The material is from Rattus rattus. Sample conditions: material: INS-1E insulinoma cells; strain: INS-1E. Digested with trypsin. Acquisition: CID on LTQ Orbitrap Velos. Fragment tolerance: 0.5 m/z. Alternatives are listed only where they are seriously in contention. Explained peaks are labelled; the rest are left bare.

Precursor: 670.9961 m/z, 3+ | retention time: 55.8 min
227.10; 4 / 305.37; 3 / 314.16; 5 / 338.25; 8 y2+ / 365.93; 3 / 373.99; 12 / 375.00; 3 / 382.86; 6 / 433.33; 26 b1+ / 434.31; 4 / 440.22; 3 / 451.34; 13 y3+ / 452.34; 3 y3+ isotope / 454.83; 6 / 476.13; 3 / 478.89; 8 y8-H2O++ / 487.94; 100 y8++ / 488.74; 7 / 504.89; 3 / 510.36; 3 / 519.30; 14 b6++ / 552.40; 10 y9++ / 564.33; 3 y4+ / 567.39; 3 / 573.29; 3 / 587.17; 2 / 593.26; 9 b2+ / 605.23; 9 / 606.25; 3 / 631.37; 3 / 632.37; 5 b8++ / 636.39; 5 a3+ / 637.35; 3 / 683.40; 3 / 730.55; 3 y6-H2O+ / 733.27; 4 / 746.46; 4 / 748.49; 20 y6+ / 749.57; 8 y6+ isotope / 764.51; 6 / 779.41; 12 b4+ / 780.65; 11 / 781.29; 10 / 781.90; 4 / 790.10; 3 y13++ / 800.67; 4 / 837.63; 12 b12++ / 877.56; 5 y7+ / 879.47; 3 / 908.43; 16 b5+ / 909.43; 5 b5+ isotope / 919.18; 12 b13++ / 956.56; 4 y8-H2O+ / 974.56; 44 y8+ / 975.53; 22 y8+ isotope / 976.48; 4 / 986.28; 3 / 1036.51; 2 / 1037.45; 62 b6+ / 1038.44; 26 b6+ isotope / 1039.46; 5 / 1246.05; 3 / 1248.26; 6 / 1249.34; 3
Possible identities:
1. [+304.2054]-QC[+57.0215]ADEEPESPLLYR (99%)
Modified residues: an iTRAQ 8-plex tag on the N-terminus and carbamidomethylation on C2 | Elemental formula: C79[13C]7H135N22[15N]O30S | Theoretical neutral mass: 2009.9671 Da | Precursor error: -0.3 ppm | Share of listed intensity explained: 74% | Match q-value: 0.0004 | Protein match: Ras association domain-containing protein 6 (Rassf6, Q4QR82) | Position in protein: 139-152 | Precursor neutral mass: 2009.966 Da | Stretches of unproven order: A3-D4, S9-P10